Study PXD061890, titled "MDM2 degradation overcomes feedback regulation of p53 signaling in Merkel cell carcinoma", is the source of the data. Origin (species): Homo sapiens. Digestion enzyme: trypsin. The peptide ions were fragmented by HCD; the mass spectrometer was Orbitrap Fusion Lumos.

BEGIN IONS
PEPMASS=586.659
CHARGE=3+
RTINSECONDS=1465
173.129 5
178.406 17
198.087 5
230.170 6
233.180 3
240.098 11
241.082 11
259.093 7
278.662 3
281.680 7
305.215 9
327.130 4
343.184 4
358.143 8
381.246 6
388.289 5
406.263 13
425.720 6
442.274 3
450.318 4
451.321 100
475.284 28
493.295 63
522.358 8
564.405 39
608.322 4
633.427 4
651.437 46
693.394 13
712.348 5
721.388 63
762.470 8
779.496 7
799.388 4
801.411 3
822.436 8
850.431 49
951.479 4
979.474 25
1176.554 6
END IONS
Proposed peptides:
  [TMTpro]-TSPMEEQSLK[TMTpro], probability 99%
Calculated mass: 1756.9526 Da; Explained intensity: 83%; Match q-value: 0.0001; Taxon: Homo sapiens; Order not shown by the fragments: P3-M4
Assignments:
mz,ion
241.08,internal-EE-18
259.09,internal-EE
305.22,tag ion
358.14,internal-PME
381.25,y4-18^2
406.26,b1
451.32,y1
475.28,b2-18
493.30,b2
564.41,y2
633.43,y3-18
651.44,y3
693.39,a4
721.39,b4
762.47,y4-17
779.50,y4
822.44,a5
850.43,b5
951.48,a6
979.47,b6
1176.55,b8-18